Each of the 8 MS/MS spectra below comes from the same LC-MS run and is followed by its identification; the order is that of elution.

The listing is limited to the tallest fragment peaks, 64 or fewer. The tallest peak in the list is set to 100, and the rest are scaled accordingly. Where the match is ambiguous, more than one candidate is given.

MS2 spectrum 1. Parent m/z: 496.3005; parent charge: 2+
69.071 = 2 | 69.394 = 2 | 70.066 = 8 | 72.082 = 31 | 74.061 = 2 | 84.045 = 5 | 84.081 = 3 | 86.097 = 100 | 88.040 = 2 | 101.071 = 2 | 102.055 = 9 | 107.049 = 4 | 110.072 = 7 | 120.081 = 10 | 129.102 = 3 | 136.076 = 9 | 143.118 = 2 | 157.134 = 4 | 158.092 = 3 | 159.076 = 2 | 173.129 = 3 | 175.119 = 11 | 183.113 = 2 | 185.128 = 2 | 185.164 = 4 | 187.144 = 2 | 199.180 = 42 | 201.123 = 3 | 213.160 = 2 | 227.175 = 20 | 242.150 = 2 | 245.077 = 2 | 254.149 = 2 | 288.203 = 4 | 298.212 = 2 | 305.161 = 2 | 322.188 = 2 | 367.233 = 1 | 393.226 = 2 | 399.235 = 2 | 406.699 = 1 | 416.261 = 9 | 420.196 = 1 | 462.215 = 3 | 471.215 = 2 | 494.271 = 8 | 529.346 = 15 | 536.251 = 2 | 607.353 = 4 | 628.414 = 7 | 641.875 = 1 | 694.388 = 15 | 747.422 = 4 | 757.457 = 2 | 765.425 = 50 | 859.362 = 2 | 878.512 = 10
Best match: ILASLTAFR [99%]
Calculated mass: 990.5862 Da; Error: +0.2 ppm; Cleavages seen: 8 of 8; Protein's organism: Paracoccus denitrificans
Peaks accounted for: 74.061 -> imm T, 86.097 -> imm L/I, 120.081 -> imm F, 157.134 -> int. LA-CO, 158.092 -> y1-NH3, 159.076 -> int. AS, 173.129 -> int. SL-CO, 175.119 -> y1, 183.113 -> int. SL-H2O, 185.128 -> int. LA, 199.180 -> a2, 201.123 -> int. SL, 227.175 -> b2, 298.212 -> b3, 305.161 -> y2-NH3, 322.188 -> y2, 367.233 -> b4-H2O, 393.226 -> y3, 494.271 -> y4, 607.353 -> y5, 694.388 -> y6, 747.422 -> y7-H2O, 765.425 -> y7, 878.512 -> y8

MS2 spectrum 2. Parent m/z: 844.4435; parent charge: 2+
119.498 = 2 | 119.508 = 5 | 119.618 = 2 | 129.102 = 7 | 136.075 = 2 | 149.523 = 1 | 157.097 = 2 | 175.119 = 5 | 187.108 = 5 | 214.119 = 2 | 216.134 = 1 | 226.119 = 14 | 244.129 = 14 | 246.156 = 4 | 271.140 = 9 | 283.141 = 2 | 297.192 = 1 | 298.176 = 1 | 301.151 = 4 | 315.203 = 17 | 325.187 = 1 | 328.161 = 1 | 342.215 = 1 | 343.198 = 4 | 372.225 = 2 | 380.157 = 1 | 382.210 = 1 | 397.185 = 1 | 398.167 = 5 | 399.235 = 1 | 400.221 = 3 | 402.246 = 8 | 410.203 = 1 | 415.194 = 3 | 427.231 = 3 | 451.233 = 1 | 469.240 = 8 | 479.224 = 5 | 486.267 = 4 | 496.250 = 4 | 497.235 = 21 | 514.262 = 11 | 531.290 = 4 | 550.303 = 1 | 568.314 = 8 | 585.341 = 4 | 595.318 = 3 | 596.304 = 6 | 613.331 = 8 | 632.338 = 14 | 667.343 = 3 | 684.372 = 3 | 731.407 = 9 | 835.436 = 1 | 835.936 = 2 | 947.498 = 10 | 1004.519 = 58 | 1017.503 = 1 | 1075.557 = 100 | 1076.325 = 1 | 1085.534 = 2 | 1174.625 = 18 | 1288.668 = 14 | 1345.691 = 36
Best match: VSGVGNVAGCLVTEGVAR [90%]
Protein's organism: Paracoccus denitrificans
Peaks accounted for: 129.102 -> int. GV-CO, 157.097 -> int. GV, 175.119 -> y1, 187.108 -> b2, 214.119 -> int. NV, 216.134 -> a3, 226.119 -> b3-H2O, 244.129 -> b3, 246.156 -> y2, 271.140 -> int. VGN, 301.151 -> int. SGVG, 315.203 -> a4, 325.187 -> b4-H2O, 328.161 -> int. GVGN, 343.198 -> b4, 372.225 -> a5, 382.210 -> b5-H2O, 400.221 -> b5, 402.246 -> y4, 486.267 -> a6, 496.250 -> b6-H2O, 497.235 -> b6-NH3, 514.262 -> b6, 531.290 -> y5, 595.318 -> b7-H2O, 596.304 -> b7-NH3, 613.331 -> b7, 632.338 -> y6, 667.343 -> b8-NH3, 684.372 -> b8, 731.407 -> y7, 835.436 -> prec-H2O++, 835.936 -> prec-NH3++, 947.498 -> y9, 1004.519 -> y10, 1075.557 -> y11, 1174.625 -> y12, 1288.668 -> y13, 1345.691 -> y14

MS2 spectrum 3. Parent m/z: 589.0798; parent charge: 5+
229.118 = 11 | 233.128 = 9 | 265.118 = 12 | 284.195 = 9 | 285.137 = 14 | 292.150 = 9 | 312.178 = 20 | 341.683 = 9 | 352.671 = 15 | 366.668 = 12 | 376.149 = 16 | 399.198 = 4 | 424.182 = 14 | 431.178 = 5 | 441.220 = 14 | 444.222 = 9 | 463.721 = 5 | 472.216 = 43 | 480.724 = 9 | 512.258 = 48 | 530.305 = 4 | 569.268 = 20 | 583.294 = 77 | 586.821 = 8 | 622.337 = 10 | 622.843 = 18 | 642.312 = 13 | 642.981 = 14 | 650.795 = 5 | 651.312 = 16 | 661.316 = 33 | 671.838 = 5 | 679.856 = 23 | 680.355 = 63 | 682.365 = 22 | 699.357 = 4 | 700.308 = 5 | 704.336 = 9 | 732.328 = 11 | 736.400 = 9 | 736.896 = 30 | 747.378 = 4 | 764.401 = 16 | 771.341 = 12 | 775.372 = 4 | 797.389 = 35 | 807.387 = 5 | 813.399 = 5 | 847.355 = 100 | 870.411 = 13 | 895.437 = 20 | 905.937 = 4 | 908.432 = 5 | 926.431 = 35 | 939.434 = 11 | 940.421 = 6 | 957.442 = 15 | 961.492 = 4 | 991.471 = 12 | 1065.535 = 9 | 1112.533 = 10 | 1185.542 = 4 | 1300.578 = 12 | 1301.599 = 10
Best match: GREEPYDLGDGYGHLAVSVEDVAAEHR [99%]
Calculated mass: 2940.3638 Da; Error: -0.4 ppm; Cleavages seen: 14 of 26; Protein's organism: Paracoccus denitrificans
Peaks accounted for: 229.118 -> int. DL, 284.195 -> int. LAV, 285.137 -> b5++, 292.150 -> y5++, 312.178 -> y2, 341.683 -> y6++, 366.668 -> b6++, 376.149 -> int. PYD, 399.198 -> y7++, 424.182 -> b7++, 431.178 -> int. SVED, 441.220 -> y3, 444.222 -> a4, 463.721 -> y8++, 472.216 -> b4, 480.724 -> b8++, 512.258 -> y4, 569.268 -> b5, 583.294 -> y5, 642.312 -> y18+++, 661.316 -> y19+++, 682.365 -> y6, 704.336 -> a6, 732.328 -> b6, 797.389 -> y7, 847.355 -> b7, 926.431 -> y8, 991.471 -> y19++, 1112.533 -> y10

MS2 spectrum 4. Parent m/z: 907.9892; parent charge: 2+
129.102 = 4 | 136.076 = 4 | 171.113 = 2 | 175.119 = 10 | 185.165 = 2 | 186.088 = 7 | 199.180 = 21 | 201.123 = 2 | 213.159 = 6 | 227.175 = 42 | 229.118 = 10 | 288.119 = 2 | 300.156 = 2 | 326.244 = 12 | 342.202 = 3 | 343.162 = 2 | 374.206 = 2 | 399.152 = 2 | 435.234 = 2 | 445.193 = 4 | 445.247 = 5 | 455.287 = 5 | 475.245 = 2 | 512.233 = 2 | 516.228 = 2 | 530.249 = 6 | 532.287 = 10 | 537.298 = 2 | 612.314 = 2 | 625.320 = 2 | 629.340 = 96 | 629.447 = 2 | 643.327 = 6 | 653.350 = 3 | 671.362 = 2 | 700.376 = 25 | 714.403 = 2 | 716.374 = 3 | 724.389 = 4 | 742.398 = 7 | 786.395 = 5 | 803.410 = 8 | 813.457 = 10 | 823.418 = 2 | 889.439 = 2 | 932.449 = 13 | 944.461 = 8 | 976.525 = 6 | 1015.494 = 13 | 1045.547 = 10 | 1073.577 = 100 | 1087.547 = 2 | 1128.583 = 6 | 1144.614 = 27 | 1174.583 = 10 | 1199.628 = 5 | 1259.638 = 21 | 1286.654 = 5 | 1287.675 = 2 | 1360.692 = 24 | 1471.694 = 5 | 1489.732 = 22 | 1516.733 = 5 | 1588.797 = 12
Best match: ILVETDAPYLAPPPYR [99%]
Calculated mass: 1813.9614 Da; Error: +1.3 ppm; Cleavages seen: 13 of 15; Protein's organism: Paracoccus denitrificans
Peaks accounted for: 136.076 -> imm Y, 175.119 -> y1, 185.165 -> int. LV-CO, 199.180 -> a2, 201.123 -> int. VE-CO, 213.159 -> int. LV, 227.175 -> b2, 229.118 -> int. VE, 288.119 -> int. TDA, 326.244 -> b3, 342.202 -> int. LVE, 374.206 -> int. PYL, 435.234 -> y3, 445.193 -> int. VETD, 445.247 -> int. APYL, 455.287 -> b4, 532.287 -> y4, 612.314 -> y5-NH3, 629.340 -> y5, 653.350 -> b6-H2O, 671.362 -> b6, 700.376 -> y6, 714.403 -> a7, 724.389 -> b7-H2O, 742.398 -> b7, 786.395 -> y14-NH3++, 813.457 -> y7, 976.525 -> y8, 1073.577 -> y9, 1144.614 -> y10, 1259.638 -> y11, 1360.692 -> y12, 1489.732 -> y13, 1588.797 -> y14

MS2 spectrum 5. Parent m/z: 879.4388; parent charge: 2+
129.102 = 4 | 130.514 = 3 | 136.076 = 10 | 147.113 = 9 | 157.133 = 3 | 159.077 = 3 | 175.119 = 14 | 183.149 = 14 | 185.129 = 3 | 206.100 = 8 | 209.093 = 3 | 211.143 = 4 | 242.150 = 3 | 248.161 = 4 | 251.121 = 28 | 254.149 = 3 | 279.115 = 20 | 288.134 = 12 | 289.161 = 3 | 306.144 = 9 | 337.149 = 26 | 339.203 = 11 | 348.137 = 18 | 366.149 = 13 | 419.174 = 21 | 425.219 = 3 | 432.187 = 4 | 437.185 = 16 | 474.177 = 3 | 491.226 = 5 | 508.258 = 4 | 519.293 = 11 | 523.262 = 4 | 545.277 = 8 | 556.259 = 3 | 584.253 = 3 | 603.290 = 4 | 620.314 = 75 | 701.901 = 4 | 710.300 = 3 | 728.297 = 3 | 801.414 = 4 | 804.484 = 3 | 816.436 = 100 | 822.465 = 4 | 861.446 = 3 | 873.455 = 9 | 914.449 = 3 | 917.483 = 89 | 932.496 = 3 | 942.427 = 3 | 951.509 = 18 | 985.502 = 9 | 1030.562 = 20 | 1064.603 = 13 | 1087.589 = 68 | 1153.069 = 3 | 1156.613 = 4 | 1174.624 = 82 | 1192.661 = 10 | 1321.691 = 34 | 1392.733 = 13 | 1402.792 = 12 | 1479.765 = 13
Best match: MFSAFSGITPVPFSNR [99%]
Calculated mass: 1756.8607 Da; Error: +1.3 ppm; Cleavages seen: 12 of 15; Protein's organism: Paracoccus denitrificans
Peaks accounted for: 159.077 -> int. SA, 175.119 -> y1, 251.121 -> a2, 279.115 -> b2, 288.134 -> int. FSA-H2O, 289.161 -> y2, 306.144 -> int. FSA, 348.137 -> b3-H2O, 366.149 -> b3, 419.174 -> b4-H2O, 437.185 -> b4, 523.262 -> y4, 556.259 -> a5, 584.253 -> b5, 603.290 -> y5-NH3, 620.314 -> y5, 710.300 -> b7-H2O, 816.436 -> y7, 917.483 -> y8, 1030.562 -> y9, 1087.589 -> y10, 1156.613 -> y11-H2O, 1174.624 -> y11, 1321.691 -> y12, 1392.733 -> y13, 1479.765 -> y14
Likely also present: EPQPIQIEFNSLLTK (2+), giving 147.113 -> y1, 248.161 -> y2, 951.509 -> y8, 1064.603 -> y9, 1192.661 -> y10, 1402.792 -> y12

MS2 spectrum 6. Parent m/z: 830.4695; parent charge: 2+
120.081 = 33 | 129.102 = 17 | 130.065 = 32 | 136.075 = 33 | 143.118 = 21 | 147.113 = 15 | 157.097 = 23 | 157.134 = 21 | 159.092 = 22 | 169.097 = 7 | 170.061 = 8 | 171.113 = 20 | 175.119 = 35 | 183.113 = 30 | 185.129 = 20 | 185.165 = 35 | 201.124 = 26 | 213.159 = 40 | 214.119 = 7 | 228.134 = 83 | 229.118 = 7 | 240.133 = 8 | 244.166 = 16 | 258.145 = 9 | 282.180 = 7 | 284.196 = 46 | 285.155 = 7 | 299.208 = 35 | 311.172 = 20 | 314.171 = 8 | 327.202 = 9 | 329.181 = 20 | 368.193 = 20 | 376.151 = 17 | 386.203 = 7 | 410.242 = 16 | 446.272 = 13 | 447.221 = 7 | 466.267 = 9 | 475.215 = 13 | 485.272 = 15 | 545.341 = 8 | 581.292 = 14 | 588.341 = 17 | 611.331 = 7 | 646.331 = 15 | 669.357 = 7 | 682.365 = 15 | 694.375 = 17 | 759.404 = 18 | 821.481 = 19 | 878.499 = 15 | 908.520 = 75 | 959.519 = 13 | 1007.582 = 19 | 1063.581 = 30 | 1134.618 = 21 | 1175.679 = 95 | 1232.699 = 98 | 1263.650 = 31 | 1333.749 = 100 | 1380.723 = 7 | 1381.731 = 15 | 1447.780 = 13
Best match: VGAVTGPAVSYLVSAIR [90%]
Calculated mass: 1658.9356 Da; Error: -6.7 ppm; Cleavages seen: 11 of 16; Protein's organism: Paracoccus denitrificans
Peaks accounted for: 129.102 -> a2, 136.075 -> imm Y, 143.118 -> int. AV-CO, 157.097 -> b2, 157.134 -> int. AI-CO, 169.097 -> int. PA, 171.113 -> int. AV, 175.119 -> y1, 183.113 -> int. VT-H2O, 185.129 -> int. AI, 185.165 -> int. LV-CO, 201.124 -> int. VT, 213.159 -> int. LV, 228.134 -> b3, 240.133 -> int. VTG-H2O, 258.145 -> int. VTG, 299.208 -> a4, 327.202 -> b4, 329.181 -> int. GAVT, 410.242 -> b5-H2O, 446.272 -> y4, 485.272 -> b6, 545.341 -> y5, 588.341 -> y11++, 821.481 -> y7, 908.520 -> y8, 1007.582 -> y9, 1175.679 -> y11, 1232.699 -> y12, 1333.749 -> y13

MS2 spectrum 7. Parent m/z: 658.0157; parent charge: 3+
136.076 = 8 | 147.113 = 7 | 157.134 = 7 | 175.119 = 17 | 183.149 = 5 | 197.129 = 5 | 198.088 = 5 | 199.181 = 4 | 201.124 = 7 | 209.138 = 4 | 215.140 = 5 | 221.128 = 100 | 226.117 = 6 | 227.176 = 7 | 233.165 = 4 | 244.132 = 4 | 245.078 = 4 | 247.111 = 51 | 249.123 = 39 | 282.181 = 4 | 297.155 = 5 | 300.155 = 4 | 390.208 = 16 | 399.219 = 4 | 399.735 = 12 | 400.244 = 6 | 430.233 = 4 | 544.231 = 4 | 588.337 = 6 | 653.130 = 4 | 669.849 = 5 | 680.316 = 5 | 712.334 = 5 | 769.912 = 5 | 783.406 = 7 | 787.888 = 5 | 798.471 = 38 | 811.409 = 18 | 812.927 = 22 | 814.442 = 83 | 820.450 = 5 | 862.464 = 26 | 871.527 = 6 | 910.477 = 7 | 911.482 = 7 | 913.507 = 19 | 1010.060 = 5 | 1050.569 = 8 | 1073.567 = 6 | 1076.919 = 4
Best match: TFVGELFQHVPVLDSGAR [90%]
Calculated mass: 1971.0214 Da; Error: +2.0 ppm; Cleavages seen: 7 of 17; Protein's organism: Paracoccus denitrificans
Peaks accounted for: 175.119 -> y1, 197.129 -> int. VP, 221.128 -> a2, 249.123 -> b2, 300.155 -> int. GEL, 390.208 -> y4, 783.406 -> b14-NH3++, 812.927 -> y15++, 814.442 -> y8, 862.464 -> y16++, 913.507 -> y9, 1050.569 -> y10

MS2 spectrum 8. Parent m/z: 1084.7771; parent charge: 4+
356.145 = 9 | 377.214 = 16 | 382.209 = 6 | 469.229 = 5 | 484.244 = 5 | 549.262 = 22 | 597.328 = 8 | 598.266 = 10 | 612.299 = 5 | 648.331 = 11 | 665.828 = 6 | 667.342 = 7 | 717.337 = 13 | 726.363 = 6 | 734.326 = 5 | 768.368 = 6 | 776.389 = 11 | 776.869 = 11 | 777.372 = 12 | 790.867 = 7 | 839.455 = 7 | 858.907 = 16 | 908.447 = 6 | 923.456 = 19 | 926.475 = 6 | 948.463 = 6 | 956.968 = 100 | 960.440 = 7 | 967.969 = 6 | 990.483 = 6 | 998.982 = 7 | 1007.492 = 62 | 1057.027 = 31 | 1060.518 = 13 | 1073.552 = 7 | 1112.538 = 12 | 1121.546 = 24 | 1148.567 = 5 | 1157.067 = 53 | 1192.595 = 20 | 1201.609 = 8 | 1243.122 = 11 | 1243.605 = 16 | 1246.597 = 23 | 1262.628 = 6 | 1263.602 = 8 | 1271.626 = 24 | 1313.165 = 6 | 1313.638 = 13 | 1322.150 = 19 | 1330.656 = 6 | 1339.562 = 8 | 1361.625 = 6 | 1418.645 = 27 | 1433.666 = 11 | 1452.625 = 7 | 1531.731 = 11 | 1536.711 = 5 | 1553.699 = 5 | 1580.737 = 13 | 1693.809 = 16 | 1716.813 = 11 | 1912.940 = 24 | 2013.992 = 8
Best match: IKPEELESFQECFLTGTAAEVTPVGQIGDWHFQVGDTTR [90%]
Protein's organism: Paracoccus denitrificans
Peaks accounted for: 356.145 -> int. PEE, 377.214 -> y3, 382.209 -> int. PVGQ, 469.229 -> int. PEEL, 484.244 -> int. KPEE, 549.262 -> y5, 597.328 -> b5, 648.331 -> y6, 665.828 -> b11++, 717.337 -> b12++, 776.389 -> y7, 790.867 -> b13++, 839.455 -> b7, 858.907 -> y15++, 908.447 -> y16++, 923.456 -> y8, 926.475 -> b8, 948.463 -> y17-NH3++, 956.968 -> y17++, 967.969 -> b17-H2O++, 998.982 -> y18-NH3++, 1007.492 -> y18++, 1057.027 -> y19++, 1060.518 -> y9, 1073.552 -> b9, 1112.538 -> b20++, 1121.546 -> y20++, 1148.567 -> y21-NH3++, 1157.067 -> y21++, 1192.595 -> y22++, 1201.609 -> b10, 1243.122 -> y23++, 1246.597 -> y10, 1262.628 -> y24-H2O++, 1271.626 -> y24++, 1313.638 -> b11-NH3, 1322.150 -> y25++, 1330.656 -> b11, 1361.625 -> y11, 1418.645 -> y12, 1433.666 -> b12, 1531.731 -> y13, 1580.737 -> b13, 1693.809 -> b14, 1716.813 -> y15, 1912.940 -> y17, 2013.992 -> y18

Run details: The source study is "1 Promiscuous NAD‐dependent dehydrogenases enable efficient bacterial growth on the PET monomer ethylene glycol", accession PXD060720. The biological material was derived from Paracoccus denitrificans SD1. The study asks which enzymes let Paracoccus denitrificans grow on the PET monomer ethylene glycol. Label-free whole-cell proteomics compared cells grown on ethylene glycol with cells grown on glyoxylate, and also profiled laboratory-evolved strains grown on ethylene glycol. Recorded for this sample: material: cells. Proteins were subjected to digestion with trypsin. Instrument = Orbitrap Exploris 480; fragmentation = HCD.